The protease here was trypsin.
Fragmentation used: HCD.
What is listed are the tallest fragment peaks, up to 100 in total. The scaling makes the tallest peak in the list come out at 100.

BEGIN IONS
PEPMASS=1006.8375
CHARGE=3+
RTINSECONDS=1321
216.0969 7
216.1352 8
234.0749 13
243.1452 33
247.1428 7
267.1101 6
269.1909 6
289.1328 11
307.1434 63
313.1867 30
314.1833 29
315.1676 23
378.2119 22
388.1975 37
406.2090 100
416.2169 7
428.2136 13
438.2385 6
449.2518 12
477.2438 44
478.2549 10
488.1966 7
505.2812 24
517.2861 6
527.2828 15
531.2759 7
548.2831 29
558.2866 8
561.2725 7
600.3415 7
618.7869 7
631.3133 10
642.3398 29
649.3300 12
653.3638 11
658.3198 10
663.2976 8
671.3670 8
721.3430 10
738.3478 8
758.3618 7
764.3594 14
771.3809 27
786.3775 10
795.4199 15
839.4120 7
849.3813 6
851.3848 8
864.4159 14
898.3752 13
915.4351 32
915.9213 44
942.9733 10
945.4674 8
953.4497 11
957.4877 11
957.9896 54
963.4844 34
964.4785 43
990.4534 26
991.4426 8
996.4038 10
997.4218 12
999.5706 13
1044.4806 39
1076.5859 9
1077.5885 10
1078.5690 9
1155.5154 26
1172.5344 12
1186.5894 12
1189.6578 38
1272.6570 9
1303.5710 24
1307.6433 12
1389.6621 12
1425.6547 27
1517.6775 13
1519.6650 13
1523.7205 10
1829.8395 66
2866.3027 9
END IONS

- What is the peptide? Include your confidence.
  GGKYAATSQVLLPSKDVMQGTDEHVVC(cam)K
Confidence: 99%
Runners-up: none found

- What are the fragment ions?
  216.0969 internal SQ; 216.1352 internal SK; 243.1452 b3; 267.1101 internal EH; 289.1328 y2-H2O; 307.1434 y2; 313.1867 internal PSK; 315.1676 internal SQV; 378.2119 a4; 388.1975 b4-H2O; 406.2090 b4; 416.2169 internal TSQV; 428.2136 internal PSKD; 449.2518 a5; 477.2438 b5; 505.2812 y4; 527.2828 internal PSKDV; 548.2831 b6; 631.3133 b7-H2O; 642.3398 y5; 649.3300 b7; 658.3198 internal PSKDVM; 771.3809 y6; 864.4159 b9; 915.4351 y16++; 945.4674 b10-H2O; 963.4844 b10; 1044.4806 y9; 1076.5859 b11; 1077.5885 b11 isotope; 1155.5154 y10-NH3; 1172.5344 y10; 1189.6578 b12; 1303.5710 y11; 1517.6775 y13; 1829.8395 y16

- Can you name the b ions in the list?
  b3, b4, b5, b6, b7, b9, b10, b11 and b12.

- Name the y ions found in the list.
  y2, y4, y5, y6, y9, y10, y11, y13 and y16.